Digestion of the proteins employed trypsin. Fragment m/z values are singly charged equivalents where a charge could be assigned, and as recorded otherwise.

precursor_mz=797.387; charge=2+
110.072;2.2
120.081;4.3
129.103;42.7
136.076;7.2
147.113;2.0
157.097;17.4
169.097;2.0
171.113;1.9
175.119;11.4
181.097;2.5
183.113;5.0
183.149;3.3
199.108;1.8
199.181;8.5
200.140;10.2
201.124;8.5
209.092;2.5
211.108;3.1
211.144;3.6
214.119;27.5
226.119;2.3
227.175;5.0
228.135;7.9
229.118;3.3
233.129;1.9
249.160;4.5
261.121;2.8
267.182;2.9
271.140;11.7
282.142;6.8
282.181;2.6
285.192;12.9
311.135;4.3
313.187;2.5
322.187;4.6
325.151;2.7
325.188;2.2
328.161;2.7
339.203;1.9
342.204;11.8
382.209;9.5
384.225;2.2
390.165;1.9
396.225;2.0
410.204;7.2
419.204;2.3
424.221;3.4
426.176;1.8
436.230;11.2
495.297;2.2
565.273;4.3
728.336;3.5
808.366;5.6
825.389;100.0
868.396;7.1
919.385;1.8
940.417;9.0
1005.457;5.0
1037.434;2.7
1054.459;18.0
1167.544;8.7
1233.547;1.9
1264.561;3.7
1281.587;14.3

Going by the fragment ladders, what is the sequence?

Precursor m/z 797.387 at 2+ works out to 1592.759 Da neutral mass.

y ladder as read from the C-terminus, with water plus a proton (19.018) as the base:
y1 175.119: +156.101 = R
y2 322.187: +147.068 = F
y3 436.230: +114.043 = N
y4 565.273: +129.043 = E
y5 728.336: +163.063 = Y
y6 825.389: +97.053 = P
y7 940.417: +115.028 = D
y8 1054.459: +114.042 = N
y9 1167.544: +113.085 = L/I
y10 1281.587: +114.043 = N
Gap from the last y ion to MH+: 312.18 = an unresolved gap

We read the b series from the N-terminus, starting from a proton (1.007):
b(n) 157.097: +156.090 = a gap (could be R, or G + V, in either order)
b(n) 214.119: +57.022 = G
b(n) 313.187: +99.068 = V

From these steps alone: [156.090 Da]GVNLNDPYENFR. Mass does not tell L from I, so L stands for either.

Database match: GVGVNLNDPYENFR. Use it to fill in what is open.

The gap of 156.090 is GV, calculated 156.090.
Total: 1592.758 Da calculated, 1592.759 Da from the precursor.

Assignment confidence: 99%
Fragment assignments:
imm. F: 120.081
a2: 129.103
imm. Y: 136.076
b2: 157.097
y1: 175.119
internal-NL-28: 200.140
b3: 214.119
internal-NL: 228.135
internal-GVN: 271.140
a4: 285.192
b4: 313.187
y2: 322.187
internal-GVNL: 384.225
internal-PYE: 390.165
b5-17: 410.204
y3-17: 419.204
y3: 436.230
y4: 565.273
y5: 728.336
y6-17: 808.366
y6: 825.389
y7: 940.417
y8-17: 1037.434
y8: 1054.459
y9: 1167.544
y10-17: 1264.561
y10: 1281.587